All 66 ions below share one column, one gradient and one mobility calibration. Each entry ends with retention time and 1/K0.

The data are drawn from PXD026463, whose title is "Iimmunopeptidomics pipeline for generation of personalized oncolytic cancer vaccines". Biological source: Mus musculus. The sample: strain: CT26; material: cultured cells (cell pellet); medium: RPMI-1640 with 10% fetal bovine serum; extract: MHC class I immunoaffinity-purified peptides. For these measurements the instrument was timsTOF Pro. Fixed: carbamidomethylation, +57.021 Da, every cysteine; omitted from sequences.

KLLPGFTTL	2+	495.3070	23.9	0.866
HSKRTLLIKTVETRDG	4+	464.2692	9.9	0.849
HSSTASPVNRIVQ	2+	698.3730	11.7	0.983
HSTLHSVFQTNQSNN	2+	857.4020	12.3	1.099
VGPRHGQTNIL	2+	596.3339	11.1	0.945
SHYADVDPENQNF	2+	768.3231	16.9	1.017
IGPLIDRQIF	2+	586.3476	24.4	0.916
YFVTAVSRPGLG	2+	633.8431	19.4	0.943
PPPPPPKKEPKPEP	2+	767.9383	10.0	1.058
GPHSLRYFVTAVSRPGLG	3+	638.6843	19.8	0.925
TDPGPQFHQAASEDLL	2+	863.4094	20.8	1.112
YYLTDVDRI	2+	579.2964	21.2	0.926
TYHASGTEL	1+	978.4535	11.1	1.028
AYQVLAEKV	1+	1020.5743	16.3	1.043
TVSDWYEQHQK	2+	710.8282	12.4	1.039
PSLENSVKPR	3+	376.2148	15.6	0.729
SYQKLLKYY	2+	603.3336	17.5	0.959
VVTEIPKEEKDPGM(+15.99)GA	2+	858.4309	15.9	1.105
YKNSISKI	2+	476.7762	11.2	0.841
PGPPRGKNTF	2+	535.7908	11.7	0.880
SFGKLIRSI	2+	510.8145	19.7	0.887
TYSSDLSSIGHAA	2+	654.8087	16.6	0.969
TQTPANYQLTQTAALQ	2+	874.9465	20.5	1.127
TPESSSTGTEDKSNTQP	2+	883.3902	9.2	1.095
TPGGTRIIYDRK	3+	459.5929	10.0	0.772
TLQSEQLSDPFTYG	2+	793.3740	25.2	1.077
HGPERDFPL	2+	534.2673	14.4	0.864
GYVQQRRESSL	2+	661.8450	9.7	0.985
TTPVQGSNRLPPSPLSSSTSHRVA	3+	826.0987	14.5	1.035
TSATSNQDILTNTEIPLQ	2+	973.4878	25.3	1.185
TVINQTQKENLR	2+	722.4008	10.3	1.057
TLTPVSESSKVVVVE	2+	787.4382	19.4	1.041
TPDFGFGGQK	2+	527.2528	16.7	0.846
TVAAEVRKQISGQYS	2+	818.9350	14.8	1.131
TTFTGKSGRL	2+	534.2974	9.6	0.904
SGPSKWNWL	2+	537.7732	22.1	0.870
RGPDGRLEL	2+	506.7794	12.7	0.881
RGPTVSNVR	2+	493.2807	12.4	0.851
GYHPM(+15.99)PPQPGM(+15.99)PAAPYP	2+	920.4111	16.7	1.144
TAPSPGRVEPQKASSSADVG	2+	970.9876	11.3	1.216
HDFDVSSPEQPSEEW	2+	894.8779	20.6	1.088
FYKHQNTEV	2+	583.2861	3.7	0.923
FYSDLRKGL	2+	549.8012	15.3	0.922
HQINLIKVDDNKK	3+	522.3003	10.7	0.830
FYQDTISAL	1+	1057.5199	23.9	1.044
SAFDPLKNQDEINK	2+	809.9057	16.1	1.074
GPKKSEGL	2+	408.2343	9.0	0.814
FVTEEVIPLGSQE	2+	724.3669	25.8	1.005
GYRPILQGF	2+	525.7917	21.4	0.880
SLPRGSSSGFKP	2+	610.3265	11.2	0.994
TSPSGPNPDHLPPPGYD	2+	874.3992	16.1	1.099
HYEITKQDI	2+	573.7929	12.5	0.909
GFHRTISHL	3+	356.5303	9.6	0.750
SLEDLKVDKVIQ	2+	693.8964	19.4	1.028
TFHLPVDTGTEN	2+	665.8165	19.8	0.963
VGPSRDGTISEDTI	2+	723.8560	16.2	0.991
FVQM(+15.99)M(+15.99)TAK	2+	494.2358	1.5	0.860
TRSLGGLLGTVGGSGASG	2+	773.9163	20.6	1.049
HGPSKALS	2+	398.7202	3.9	0.752
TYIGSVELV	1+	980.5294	25.4	1.154
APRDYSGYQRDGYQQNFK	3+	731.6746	12.2	0.971
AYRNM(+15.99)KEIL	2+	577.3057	10.5	0.930
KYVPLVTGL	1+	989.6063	21.6	1.150
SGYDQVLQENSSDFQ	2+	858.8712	21.6	1.097
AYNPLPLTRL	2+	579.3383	23.3	0.939
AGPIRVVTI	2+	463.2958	19.6	0.786